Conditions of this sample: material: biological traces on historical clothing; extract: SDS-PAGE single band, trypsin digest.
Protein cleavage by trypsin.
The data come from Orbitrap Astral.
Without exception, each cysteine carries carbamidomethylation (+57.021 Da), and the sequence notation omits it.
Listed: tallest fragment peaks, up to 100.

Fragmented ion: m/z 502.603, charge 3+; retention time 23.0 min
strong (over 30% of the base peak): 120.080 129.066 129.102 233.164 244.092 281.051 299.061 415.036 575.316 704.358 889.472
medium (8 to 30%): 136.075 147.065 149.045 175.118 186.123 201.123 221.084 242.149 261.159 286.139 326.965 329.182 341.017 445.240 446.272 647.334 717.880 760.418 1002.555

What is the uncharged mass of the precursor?
That works out to 1504.787 Da: (m/z − 1.00728) × 3.

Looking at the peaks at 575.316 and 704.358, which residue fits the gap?
Peak-to-peak difference 129.042; matches glutamate (E), residue mass 129.043.

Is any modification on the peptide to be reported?
No modifications to list.

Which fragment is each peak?
120.080 -> immonium F; 129.066 -> b2; 175.118 -> y1; 186.123 -> GK internal; 201.123 -> SL internal; 233.164 -> LF-CO internal; 244.092 -> b3; 261.159 -> LF internal; 286.139 -> GDL internal; 445.240 -> y8 2+; 446.272 -> y4; 575.316 -> y5; 704.358 -> y6; 717.880 -> y13 2+; 889.472 -> y8; 1002.555 -> y9

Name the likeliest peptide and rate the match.
AGDLFIGKEEASLR
Chance of being right: 99%